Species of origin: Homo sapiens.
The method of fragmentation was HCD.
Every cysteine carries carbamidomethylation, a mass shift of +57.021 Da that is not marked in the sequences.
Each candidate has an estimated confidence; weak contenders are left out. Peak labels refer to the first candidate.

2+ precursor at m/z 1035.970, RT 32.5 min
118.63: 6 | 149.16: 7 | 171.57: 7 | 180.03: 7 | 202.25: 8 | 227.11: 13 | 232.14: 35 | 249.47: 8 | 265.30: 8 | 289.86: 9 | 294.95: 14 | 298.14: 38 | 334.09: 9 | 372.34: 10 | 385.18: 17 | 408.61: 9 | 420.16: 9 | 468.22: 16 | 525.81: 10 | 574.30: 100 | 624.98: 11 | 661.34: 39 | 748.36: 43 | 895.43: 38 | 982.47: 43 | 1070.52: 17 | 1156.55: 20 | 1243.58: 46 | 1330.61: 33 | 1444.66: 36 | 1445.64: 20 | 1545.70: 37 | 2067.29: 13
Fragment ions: [(232.14, "y2 +GR"), (574.30, "y6"), (661.34, "y7 +S"), (748.36, "y8 +S"), (895.43, "y9 +F"), (982.47, "y10 +S"), (1156.55, "y12 +SS"), (1243.58, "y13 +S"), (1330.61, "y14 +S"), (1444.66, "y15 +N"), (1545.70, "y16 +T"), (227.11, "int. PE"), (298.14, "int. PEA"), (385.18, "int. SPEA")]
Best match: (+42.01)-VSPEATNSSSSSFSSPSSAGR
How sure: near certain, 99%
Next best: -
PTMs: acetylation on the N-terminus | Molecular formula: C83H131N25O37 | Explained intensity: 73% | Neutral mass: 2069.925 Da | Order not fixed by the main ion series: V1-A5, P16-A19, G20-R21